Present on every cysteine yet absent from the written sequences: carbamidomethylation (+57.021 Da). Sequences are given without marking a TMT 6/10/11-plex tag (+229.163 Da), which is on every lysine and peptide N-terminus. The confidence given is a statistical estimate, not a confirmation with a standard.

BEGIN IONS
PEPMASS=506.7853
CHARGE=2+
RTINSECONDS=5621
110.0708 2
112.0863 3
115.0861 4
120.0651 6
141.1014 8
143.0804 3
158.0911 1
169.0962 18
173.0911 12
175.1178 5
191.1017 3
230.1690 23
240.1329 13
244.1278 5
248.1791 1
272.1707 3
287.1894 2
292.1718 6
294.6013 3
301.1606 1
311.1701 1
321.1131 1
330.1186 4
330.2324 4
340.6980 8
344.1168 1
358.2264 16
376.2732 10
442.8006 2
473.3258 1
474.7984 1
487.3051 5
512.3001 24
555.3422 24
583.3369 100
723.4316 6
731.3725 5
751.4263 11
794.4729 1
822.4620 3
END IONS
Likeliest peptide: GAPGAPAAAT
Posterior probability: 99%
Competing matches: none
Mods: only the fixed ones | Explained intensity: 81% | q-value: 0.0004 | Taxon: Chlamydomonas reinhardtii | Stretches of unproven order: P3-G4, P6-A7
Matched peaks:
ion	m/z
b5	583.3369
a5	555.3422
b4	512.3001
tag ion	230.1690
internal-AP	169.0962
b2	358.2264
internal-APA	240.1329
y2-H2O	173.0911
b7	751.4263
internal-AP-CO	141.1014
a7	723.4316
y1	120.0651
y3-H2O	244.1278
a2	330.2324
internal-AA-CO	115.0861
internal-AA	143.0804
y2	191.1017
b8	822.4620
b1	287.1894
a8	794.4729
internal-APAA	311.1701

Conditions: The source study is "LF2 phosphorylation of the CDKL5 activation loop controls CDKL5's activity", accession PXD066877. The material is from Chlamydomonas reinhardtii. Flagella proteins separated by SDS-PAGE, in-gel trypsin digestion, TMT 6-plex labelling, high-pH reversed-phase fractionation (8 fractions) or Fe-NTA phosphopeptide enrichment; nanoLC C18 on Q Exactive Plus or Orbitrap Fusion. The peptides come from proteins digested with trypsin. Fragmentation used: HCD.